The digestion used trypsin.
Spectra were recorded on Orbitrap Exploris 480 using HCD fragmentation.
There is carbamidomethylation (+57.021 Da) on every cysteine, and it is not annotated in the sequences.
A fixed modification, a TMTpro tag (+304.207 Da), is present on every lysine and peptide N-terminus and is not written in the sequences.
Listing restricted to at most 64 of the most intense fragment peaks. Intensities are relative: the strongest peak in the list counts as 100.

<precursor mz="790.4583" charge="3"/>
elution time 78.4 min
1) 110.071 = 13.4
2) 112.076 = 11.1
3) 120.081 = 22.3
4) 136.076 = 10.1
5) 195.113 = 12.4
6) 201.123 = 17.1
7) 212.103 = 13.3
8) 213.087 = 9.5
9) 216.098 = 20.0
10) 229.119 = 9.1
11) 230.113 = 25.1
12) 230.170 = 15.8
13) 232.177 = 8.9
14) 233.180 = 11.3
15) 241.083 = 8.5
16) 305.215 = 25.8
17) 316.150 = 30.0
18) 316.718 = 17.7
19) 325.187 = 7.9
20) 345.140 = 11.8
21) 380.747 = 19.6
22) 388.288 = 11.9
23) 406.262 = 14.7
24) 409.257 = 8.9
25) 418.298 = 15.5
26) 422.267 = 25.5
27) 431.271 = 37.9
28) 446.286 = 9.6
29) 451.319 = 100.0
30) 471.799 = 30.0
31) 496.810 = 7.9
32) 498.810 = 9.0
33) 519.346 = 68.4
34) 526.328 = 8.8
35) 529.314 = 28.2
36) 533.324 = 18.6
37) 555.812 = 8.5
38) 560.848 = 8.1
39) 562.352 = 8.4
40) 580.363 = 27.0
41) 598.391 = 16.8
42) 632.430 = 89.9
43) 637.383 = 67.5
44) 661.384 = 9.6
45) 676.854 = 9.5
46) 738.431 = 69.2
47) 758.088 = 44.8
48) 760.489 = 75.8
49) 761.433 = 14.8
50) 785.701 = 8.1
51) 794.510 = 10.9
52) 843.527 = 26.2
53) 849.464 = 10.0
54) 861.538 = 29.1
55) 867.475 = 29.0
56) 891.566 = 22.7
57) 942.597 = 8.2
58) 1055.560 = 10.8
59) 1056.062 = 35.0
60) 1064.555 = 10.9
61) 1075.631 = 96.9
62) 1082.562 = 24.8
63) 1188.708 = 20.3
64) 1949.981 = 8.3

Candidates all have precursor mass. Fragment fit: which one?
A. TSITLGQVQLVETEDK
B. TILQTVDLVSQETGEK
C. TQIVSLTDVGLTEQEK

B, namely TILQTVDLVSQETGEK. b and y ions with a match: 2 for A, 13 for B and 3 for C.

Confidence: 0.90
Peaks accounted for:
201.123	internal TV
212.103	internal QT-18
216.098	internal SQ
229.119	internal DL
230.113	internal QT
305.215	tag ion
316.150	internal TVD
345.140	internal SQE
406.262	b1
451.319	y1
519.346	b2
562.352	y2-18
580.363	y2
632.430	b3
637.383	y3
738.431	y4
760.489	b4
843.527	b5-18
849.464	y5-18
861.538	b5
867.475	y5
942.597	b6-18
1064.555	y7-18
1075.631	b7
1082.562	y7
1188.708	b8